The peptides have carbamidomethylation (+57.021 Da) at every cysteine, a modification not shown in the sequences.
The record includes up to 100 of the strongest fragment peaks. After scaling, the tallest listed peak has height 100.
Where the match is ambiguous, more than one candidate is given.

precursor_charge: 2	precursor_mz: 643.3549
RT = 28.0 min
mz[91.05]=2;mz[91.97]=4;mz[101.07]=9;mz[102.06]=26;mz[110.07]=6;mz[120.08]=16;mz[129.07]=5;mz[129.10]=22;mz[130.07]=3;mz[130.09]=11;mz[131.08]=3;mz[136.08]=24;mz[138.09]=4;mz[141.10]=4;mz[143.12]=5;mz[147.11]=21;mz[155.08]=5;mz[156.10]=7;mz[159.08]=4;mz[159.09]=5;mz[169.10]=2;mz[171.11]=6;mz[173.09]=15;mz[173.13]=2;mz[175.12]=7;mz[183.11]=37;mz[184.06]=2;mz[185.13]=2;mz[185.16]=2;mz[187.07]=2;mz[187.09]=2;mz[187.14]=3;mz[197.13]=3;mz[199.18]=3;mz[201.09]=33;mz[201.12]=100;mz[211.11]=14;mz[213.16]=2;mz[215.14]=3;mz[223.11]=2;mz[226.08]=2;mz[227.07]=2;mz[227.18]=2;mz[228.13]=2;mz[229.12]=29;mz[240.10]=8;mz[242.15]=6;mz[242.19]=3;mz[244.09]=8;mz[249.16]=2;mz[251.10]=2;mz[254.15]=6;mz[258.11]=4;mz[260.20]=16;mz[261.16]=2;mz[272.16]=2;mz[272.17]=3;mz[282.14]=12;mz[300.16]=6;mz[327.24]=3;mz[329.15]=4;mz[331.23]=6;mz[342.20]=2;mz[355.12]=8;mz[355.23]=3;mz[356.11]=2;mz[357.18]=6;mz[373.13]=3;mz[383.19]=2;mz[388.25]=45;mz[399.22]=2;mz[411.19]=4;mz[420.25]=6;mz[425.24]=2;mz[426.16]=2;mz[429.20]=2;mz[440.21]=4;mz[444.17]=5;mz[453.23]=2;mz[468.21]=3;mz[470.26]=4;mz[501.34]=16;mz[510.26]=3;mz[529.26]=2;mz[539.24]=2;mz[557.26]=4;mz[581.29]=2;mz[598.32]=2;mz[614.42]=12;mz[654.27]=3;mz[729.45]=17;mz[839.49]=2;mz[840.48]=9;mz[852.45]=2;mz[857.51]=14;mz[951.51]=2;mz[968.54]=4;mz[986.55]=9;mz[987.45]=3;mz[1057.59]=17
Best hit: EVAEQDLIGALK 0.99
Modifications: none
Precursor error: +2.1 ppm
Bonds covered: 10 of 11
Observed mass: 1284.695 Da
Annotation:
m/z 201.12: a2
m/z 388.25: y4
m/z 201.09: internal-AE
m/z 229.12: b2
m/z 102.06: a1
m/z 129.10: y1-H2O
m/z 147.11: y1
m/z 729.45: y7
m/z 1057.59: y10
m/z 260.20: y2
m/z 501.34: y5
m/z 173.09: internal-AE-CO
m/z 211.11: b2-H2O
m/z 857.51: y8
m/z 282.14: b3-H2O
m/z 614.42: y6
m/z 130.09: y1-NH3
m/z 101.07: Q immonium
m/z 840.48: y8-NH3
m/z 986.55: y9
m/z 240.10: internal-EQ-H2O
m/z 355.12: internal-EQD-H2O
m/z 244.09: internal-QD
m/z 331.23: y3
m/z 171.11: internal-VA
m/z 242.15: internal-IGA
m/z 300.16: b3
m/z 420.25: y8-H2O++
m/z 357.18: internal-QDL
m/z 129.07: internal-GA
m/z 444.17: internal-AEQD
m/z 143.12: internal-VA-CO
m/z 470.26: internal-QDLI
m/z 411.19: b4-H2O
m/z 968.54: y9-H2O
m/z 258.11: internal-EQ
m/z 329.15: internal-AEQ
m/z 557.26: b5
m/z 355.23: internal-LIGA
m/z 373.13: internal-EQD
m/z 654.27: b6-H2O
m/z 242.19: y2-H2O
m/z 199.18: internal-LI-CO
m/z 272.16: a3
m/z 342.20: internal-DLI
m/z 539.24: b5-H2O
m/z 529.26: a5
m/z 399.22: internal-DLIG
m/z 185.13: internal-AL
m/z 839.49: y8-H2O
m/z 429.20: b4
m/z 227.18: internal-LI

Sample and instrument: Digestion of the proteins employed trypsin. Spectra from Q Exactive, fragmentation method HCD.